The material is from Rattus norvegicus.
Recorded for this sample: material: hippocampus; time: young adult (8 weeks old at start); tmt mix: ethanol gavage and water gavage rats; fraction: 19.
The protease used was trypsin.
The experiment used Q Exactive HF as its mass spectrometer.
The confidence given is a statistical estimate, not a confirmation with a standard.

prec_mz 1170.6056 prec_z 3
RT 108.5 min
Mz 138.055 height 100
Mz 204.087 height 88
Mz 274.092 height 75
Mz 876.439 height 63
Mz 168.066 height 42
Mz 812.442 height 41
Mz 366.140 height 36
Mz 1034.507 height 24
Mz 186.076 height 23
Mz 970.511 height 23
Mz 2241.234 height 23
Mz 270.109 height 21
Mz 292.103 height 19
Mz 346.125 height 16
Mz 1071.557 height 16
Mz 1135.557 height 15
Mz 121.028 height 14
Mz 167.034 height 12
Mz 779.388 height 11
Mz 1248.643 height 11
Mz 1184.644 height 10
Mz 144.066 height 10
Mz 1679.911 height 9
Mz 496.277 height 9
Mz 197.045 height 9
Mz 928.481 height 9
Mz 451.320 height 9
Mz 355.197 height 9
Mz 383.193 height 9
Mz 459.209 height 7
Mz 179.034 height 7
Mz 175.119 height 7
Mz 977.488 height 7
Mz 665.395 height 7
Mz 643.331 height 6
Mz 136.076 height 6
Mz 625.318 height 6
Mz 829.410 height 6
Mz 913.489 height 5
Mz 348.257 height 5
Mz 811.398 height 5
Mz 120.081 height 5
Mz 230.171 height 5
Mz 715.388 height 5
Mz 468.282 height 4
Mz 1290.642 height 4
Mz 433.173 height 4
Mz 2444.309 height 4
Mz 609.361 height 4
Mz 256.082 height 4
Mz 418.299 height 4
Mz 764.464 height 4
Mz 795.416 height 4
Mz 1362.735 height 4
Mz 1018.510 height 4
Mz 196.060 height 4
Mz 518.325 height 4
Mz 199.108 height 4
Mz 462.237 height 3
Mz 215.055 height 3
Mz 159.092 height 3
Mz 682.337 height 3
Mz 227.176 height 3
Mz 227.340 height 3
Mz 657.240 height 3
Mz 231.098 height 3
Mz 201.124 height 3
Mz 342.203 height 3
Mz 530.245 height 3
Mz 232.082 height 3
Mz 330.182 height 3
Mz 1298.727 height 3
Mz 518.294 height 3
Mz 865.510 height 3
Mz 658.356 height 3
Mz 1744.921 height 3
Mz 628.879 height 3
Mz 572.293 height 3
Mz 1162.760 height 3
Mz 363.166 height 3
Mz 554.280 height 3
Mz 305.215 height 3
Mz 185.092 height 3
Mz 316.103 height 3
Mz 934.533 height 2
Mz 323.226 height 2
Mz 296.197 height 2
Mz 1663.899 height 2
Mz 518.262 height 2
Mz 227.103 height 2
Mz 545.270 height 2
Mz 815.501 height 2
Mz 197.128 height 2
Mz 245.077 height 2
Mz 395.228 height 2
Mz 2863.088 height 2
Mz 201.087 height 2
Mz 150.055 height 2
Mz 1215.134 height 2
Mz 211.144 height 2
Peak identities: [(876.44, "y8"), (812.44, "y8-CH4SO"), (1034.51, "y10"), (970.51, "y10-CH4SO"), (270.11, "int. PGD"), (346.13, "b3"), (1071.56, "y11-CH4SO"), (1135.56, "y11"), (779.39, "y7"), (1248.64, "y12"), (1184.64, "y12-CH4SO"), (1679.91, "y17-CH4SO"), (496.28, "int. PGDIL"), (928.48, "b8"), (383.19, "int. PGDI"), (459.21, "b4"), (175.12, "y1"), (977.49, "y9"), (643.33, "b6"), (136.08, "Y immonium"), (625.32, "y5"), (829.41, "b7"), (913.49, "y9-CH4SO"), (811.40, "b7-H2O"), (120.08, "F immonium"), (715.39, "y7-CH4SO"), (1290.64, "b11"), (433.17, "int. YPGD"), (609.36, "int. PGDILL"), (795.42, "y15++"), (462.24, "int. VSQF"), (159.09, "W immonium"), (682.34, "y6"), (231.10, "b2"), (342.20, "int. DLI"), (572.29, "b5"), (363.17, "int. SQF"), (554.28, "b5-H2O")]
Candidate sequences:
1. TEDLIAWVSQFVTLYPGDILLTGTPPGVGM[+15.9949]FR	0.80
2. TEDLIAWVSQFVTLYPGDILLTGTPP[+15.9949]GVGMFR	0.15